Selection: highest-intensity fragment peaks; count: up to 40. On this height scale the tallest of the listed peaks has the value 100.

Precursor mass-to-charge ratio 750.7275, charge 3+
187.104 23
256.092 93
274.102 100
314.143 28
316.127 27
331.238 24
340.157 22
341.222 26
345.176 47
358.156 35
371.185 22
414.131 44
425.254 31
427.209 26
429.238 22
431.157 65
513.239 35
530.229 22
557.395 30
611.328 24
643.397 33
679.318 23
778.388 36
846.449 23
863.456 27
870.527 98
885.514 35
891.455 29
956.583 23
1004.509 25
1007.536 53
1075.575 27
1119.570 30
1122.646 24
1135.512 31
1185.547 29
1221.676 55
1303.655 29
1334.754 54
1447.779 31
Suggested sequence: ASDVWEDILVDHPTDLLALK [0.90]
Formula: C102H160N24O33; Cleavages seen: 8 of 19; Protein match: Tetratricopeptide repeat protein 38 (TTC38, A0A671YTU2); Position in protein: 129-148; Measured neutral mass: 2249.161 Da
Ion assignments:
187.104 23 ?
256.092 93 b3-H2O
274.102 100 b3
314.143 28 ?
316.127 27 ?
331.238 24 y3
340.157 22 ?
341.222 26 ?
345.176 47 ?
358.156 35 EDI internal
371.185 22 ?
414.131 44 ?
425.254 31 ?
427.209 26 ?
429.238 22 ?
431.157 65 WED internal
513.239 35 ?
530.229 22 DVWE internal
557.395 30 y5
611.328 24 y11 2+
643.397 33 ?
679.318 23 ?
778.388 36 ?
846.449 23 y15 2+
863.456 27 ?
870.527 98 y8
885.514 35 ?
891.455 29 ?
956.583 23 ?
1004.509 25 ?
1007.536 53 ?
1075.575 27 ?
1119.570 30 ?
1122.646 24 y10
1135.512 31 ?
1185.547 29 ?
1221.676 55 y11
1303.655 29 ?
1334.754 54 y12
1447.779 31 ?

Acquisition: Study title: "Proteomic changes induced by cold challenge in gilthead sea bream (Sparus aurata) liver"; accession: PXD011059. The sample derives from Sparus aurata. The study examines how liver protein abundance in juvenile gilthead sea bream changes when water temperature drops, mimicking winter conditions. Fish in recirculating aquaculture tanks were cooled from 18 °C to 11 °C over 4 weeks, then held at 11 °C for 4 more weeks. Livers were sampled at the start (t0), end of cooling (t1) and end of cold maintenance (t2), pooled in three pools of three fish per time point, and analysed by label-free shotgun proteomics with two technical replicates. Recorded for this sample: material: liver (pool of three fish); time: t1 (end of 4-week cooling to 11 °C); medium: experimental feed formulation; setting: recirculating aquaculture system tanks; extract: urea/thiourea/CHAPS protein extract, filter-aided tryptic digest. Peptides were generated by digestion with trypsin. Spectra were acquired on Q-Tof Ultima.